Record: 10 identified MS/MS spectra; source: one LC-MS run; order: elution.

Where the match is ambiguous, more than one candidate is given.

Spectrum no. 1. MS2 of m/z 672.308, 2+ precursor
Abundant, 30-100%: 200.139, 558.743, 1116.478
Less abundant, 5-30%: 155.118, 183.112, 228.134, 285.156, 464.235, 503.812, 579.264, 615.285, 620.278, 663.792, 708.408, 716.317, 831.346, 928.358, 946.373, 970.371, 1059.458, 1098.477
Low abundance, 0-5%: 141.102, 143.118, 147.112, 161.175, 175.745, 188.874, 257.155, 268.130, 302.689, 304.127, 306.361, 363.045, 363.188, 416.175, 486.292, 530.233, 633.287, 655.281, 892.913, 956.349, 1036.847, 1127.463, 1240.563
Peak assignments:
147.112,y1 +K
363.188,y3 +SE
464.235,y4 +T
579.264,y5 +D
716.317,y6 +H
831.346,y7 +D
416.175,y7²⁺
946.373,y8 +D
1059.458,y9 +L
530.233,y9²⁺
1116.478,y10 +G
558.743,y10²⁺
615.285,y11²⁺ +I
228.134,b2 +NI
285.156,b3 +G
928.358,y8-H2O
1098.477,y10-H2O
268.130,b3-NH3
200.139,a2
663.792,precursor-NH3²⁺
Best candidate: NIGLDDHDTSEK, near certain, 99%
Matched intensity: 78%
Cleavages seen: 10 of 11
Residues whose order the peaks leave open: S10-E11

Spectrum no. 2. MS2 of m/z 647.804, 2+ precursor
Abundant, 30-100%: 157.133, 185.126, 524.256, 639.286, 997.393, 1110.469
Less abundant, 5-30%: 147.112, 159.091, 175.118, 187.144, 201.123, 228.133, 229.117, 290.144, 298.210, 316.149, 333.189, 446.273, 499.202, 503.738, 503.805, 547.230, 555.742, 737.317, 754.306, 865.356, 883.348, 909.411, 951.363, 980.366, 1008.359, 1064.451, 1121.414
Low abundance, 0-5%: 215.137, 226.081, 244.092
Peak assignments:
175.118,y1 +R
290.144,y2 +D
524.256,y4 +PH
639.286,y5 +D
754.306,y6 +D
883.348,y7 +E
997.393,y8 +N
499.202,y8²⁺
1110.469,y9 +I
555.742,y9²⁺
185.126,b2 +AL
298.210,b3 +I
980.366,y8-NH3
547.230,y9-NH3²⁺
157.133,a2
226.081,NE-H2O internal
228.133,IN internal
244.092,NE internal
Best candidate: ALINEDDPHDR, near certain, 99%
Matched intensity: 73%
Cleavages seen: 8 of 10
Residues whose order the peaks leave open: A1-L2, P8-H9

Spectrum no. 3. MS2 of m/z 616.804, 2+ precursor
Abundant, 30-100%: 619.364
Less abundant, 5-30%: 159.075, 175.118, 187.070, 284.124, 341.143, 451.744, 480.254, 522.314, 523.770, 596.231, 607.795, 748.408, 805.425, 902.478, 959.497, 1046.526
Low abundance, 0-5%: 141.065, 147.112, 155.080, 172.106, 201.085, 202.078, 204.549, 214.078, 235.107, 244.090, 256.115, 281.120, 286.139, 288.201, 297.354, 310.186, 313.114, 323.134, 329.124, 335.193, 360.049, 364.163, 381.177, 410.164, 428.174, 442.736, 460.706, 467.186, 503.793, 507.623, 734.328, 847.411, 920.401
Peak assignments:
175.118,y1 +R
288.201,y2 +L
522.314,y4 +PH
619.364,y5 +P
748.408,y6 +E
805.425,y7 +G
902.478,y8 +P
451.744,y8²⁺
959.497,y9 +G
480.254,y9²⁺
1046.526,y10 +S
523.770,y10²⁺
187.070,b2 +GE
428.174,b5 +SGP
442.736,y8-H2O²⁺
313.114,b4-H2O
410.164,b5-H2O
467.186,b6-H2O
596.231,b7-H2O
159.075,a2
607.795,precursor-H2O²⁺
155.080,GP internal
284.124,PGE internal
341.143,GPGE internal
381.177,PGEP internal
Best candidate: GESGPGEPPHLR, near certain, 99%
Matched intensity: 85%
Cleavages seen: 9 of 11
Residues whose order the peaks leave open: G1-E2, P9-H10

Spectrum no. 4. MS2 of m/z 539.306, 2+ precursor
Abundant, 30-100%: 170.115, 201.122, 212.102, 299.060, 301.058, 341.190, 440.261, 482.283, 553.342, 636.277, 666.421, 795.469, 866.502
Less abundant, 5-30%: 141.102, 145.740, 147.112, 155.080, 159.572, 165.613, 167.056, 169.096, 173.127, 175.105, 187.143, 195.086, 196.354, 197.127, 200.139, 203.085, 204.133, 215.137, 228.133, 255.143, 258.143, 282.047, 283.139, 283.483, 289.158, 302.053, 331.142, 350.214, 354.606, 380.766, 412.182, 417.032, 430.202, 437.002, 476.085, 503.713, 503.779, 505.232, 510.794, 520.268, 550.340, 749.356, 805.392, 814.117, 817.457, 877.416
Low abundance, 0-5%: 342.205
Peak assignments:
147.112,y1 +K
204.133,y2 +G
341.190,y3 +H
440.261,y4 +V
553.342,y5 +I
666.421,y6 +I
795.469,y7 +E
866.502,y8 +A
482.283,y9²⁺ +P
510.794,y10²⁺ +G
212.102,b3 +GGP
283.139,b4 +A
412.182,b5 +E
255.143,a4
141.102,PA-CO internal
155.080,GP internal
169.096,PA internal
195.086,HG internal
350.214,IVH internal
Best candidate: GGPAEIIVHGK, near certain, 99%
Matched intensity: 50%
Cleavages seen: 10 of 10
Residues whose order the peaks leave open: none
Probable co-eluting peptide: AMQLMTDNR (2+), giving b2 203.085, y2 289.158, b3 331.142, y4 505.232, y5 636.277, y6 749.356, y7 877.416

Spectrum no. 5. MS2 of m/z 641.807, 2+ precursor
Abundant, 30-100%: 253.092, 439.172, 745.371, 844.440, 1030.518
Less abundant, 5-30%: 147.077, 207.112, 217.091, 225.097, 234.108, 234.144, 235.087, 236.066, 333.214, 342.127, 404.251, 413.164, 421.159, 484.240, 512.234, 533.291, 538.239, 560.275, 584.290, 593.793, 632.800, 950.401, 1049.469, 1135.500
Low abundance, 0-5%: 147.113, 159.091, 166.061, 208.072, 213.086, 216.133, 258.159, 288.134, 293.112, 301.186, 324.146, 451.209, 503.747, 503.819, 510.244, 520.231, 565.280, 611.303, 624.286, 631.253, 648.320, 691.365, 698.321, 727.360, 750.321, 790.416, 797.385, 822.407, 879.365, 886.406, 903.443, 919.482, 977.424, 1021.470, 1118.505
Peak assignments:
147.113,y1 +K
234.144,y2 +S
333.214,y3 +V
404.251,y4 +A
533.291,y5 +E
648.320,y6 +D
745.371,y7 +P
844.440,y8 +V
1030.518,y9 +W
584.290,y10²⁺ +H
253.092,b2 +DH
439.172,b3 +W
538.239,b4 +V
750.321,b6 +PD
879.365,b7 +E
950.401,b8 +A
1049.469,b9 +V
216.133,y2-H2O
727.360,y7-H2O
421.159,b3-H2O
520.231,b4-H2O
225.097,a2
510.244,a4
1021.470,a9
632.800,precursor-H2O²⁺
213.086,PD internal
324.146,HW internal
342.127,PDE internal
413.164,PDEA internal
512.234,PDEAV internal
159.091,imm(W)
Best candidate: DHWVPDEAVSK, near certain, 99%
Matched intensity: 80%
Cleavages seen: 10 of 10
Residues whose order the peaks leave open: none

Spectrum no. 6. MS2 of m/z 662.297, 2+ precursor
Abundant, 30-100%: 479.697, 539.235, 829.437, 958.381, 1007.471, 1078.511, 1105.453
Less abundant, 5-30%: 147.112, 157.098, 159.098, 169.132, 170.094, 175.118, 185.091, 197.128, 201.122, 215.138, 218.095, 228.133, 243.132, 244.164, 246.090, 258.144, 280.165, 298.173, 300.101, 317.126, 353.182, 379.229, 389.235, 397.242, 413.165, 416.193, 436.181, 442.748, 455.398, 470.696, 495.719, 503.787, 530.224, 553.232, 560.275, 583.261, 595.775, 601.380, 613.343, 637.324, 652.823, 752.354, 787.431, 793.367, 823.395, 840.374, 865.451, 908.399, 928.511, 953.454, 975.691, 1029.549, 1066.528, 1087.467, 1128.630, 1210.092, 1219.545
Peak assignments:
147.112,y1 +K
389.235,y3 +IE
793.367,y7
908.399,y8 +D
1007.471,y9 +V
1078.511,y10 +A
246.090,b2 +NM
317.126,b3 +A
416.193,b4 +V
258.144,y2-H2O
495.719,y9-NH3²⁺
300.101,b3-NH3
218.095,a2
Best candidate: NMAVDMGSEIEK, near certain, 99%
Matched intensity: 23%
Cleavages seen: 6 of 11
Residues whose order the peaks leave open: N1-M2, M6-E9, I10-E11

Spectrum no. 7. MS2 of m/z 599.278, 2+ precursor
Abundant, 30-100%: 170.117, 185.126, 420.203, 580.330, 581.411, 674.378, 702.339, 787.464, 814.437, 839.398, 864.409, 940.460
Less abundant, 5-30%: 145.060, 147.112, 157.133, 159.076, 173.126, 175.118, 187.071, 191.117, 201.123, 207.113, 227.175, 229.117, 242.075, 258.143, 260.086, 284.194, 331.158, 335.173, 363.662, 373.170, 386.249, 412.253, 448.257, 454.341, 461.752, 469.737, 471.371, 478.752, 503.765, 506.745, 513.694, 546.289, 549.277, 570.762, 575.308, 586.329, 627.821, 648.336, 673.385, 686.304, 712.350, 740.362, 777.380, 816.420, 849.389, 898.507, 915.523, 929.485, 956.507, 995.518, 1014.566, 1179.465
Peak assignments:
147.112,y1 +K
335.173,y3 +GM
448.257,y4 +L
648.336,y6 +AE
777.380,y7 +E
864.409,y8 +S
187.071,b2 +DA
159.076,a2
Best candidate: DAFSEAELGMK, very likely, 90%
Matched intensity: 13%
Cleavages seen: 7 of 10
Residues whose order the peaks leave open: D1-A2, A6-E7, G9-M10

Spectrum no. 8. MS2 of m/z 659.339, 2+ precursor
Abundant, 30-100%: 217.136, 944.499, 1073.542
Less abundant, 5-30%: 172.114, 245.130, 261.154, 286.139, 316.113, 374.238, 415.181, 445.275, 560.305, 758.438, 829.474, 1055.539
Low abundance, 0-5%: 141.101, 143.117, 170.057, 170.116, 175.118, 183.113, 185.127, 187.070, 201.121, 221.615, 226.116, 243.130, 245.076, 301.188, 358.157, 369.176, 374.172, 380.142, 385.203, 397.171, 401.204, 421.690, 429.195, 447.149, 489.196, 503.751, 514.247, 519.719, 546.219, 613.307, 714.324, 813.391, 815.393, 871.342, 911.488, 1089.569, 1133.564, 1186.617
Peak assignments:
261.154,y2 +NK
374.238,y3 +L
445.275,y4 +A
560.305,y5 +D
758.438,y7 +VV
829.474,y8 +A
944.499,y9 +D
1073.542,y10 +E
1186.617,y11 +I
245.130,b2 +MI
374.172,b3 +E
489.196,b4 +D
1055.539,y10-H2O
217.136,a2
185.127,AL internal
187.070,DA internal
243.130,IE internal
245.076,ED internal
286.139,DAV internal
316.113,EDA internal
358.157,IED internal
385.203,DAVV internal
415.181,EDAV internal
429.195,IEDA internal
Best candidate: MIEDAVVDALNK, near certain, 99%
Matched intensity: 81%
Cleavages seen: 9 of 11
Residues whose order the peaks leave open: N11-K12

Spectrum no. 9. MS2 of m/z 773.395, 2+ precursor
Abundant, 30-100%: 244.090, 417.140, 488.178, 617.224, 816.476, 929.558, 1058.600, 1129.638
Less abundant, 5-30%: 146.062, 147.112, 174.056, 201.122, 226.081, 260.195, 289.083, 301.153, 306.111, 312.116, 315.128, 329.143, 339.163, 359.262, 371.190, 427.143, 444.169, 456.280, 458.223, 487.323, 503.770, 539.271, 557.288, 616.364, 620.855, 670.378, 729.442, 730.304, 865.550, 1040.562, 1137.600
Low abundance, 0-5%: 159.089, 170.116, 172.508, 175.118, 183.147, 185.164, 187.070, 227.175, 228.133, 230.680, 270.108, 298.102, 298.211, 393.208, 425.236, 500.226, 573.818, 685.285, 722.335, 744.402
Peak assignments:
147.112,y1 +K
260.195,y2 +L
359.262,y3 +V
487.323,y4 +Q
616.364,y5 +E
729.442,y6 +I
816.476,y7 +S
929.558,y8 +L
1058.600,y9 +E
1129.638,y10 +A
174.056,b1 +[Acetyl]-M
289.083,b2 +D
417.140,b3 +Q
488.178,b4 +A
617.224,b5 +E
730.304,b6 +L
456.280,y8-H2O²⁺
146.062,a1
201.122,LS internal
228.133,QV internal
244.090,DQ internal
315.128,DQA internal
329.143,QAE internal
371.190,IEQ internal
444.169,DQAE internal
458.223,SIEQ internal
Best candidate: [Acetyl]-MDQAELSIEQVLK, near certain, 99%
Matched intensity: 81%
Cleavages seen: 12 of 12
Residues whose order the peaks leave open: none

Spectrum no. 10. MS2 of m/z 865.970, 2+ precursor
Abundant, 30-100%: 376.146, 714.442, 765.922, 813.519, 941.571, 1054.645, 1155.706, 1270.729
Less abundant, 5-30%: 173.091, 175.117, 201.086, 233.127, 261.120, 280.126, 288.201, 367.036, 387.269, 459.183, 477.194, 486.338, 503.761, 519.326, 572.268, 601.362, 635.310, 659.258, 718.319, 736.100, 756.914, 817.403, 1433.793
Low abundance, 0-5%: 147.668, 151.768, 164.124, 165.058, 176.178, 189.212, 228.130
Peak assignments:
175.117,y1 +R
288.201,y2 +L
387.269,y3 +V
486.338,y4 +V
601.362,y5 +D
714.442,y6 +L
813.519,y7 +V
941.571,y8 +Q
1054.645,y9 +I
1155.706,y10 +T
1270.729,y11 +D
1433.793,y12 +Y
765.922,y13²⁺ +P
201.086,b2 +EA
519.326,y9-NH3²⁺
756.914,y13-H2O²⁺
280.126,b3-H2O
659.258,b6-H2O
173.091,a2
233.127,PY-CO internal
261.120,PY internal
376.146,PYD internal
477.194,PYDT internal
Best candidate: EAPYDTIQVLDVVLR, near certain, 99%
Matched intensity: 87%
Cleavages seen: 13 of 14
Residues whose order the peaks leave open: E1-A2

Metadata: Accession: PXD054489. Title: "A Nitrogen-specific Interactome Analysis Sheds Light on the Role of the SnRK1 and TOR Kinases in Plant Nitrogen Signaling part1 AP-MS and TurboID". Sample: Arabidopsis thaliana. AP-MS: IgG magnetic bead purification of GSrhino baits, on-bead Trypsin/Lys-C digest. PL-MS: TurboID biotinylation, streptavidin enrichment under denaturing conditions, on-bead digest plus acid elution. Nano-LC on 50 cm µPAC C18 column, Q Exactive DDA top5, positive mode. Recorded for this sample: strain: PSB-D cell culture; material: cell suspension culture cells. Protein cleavage by trypsin. MS instrument: Q Exactive.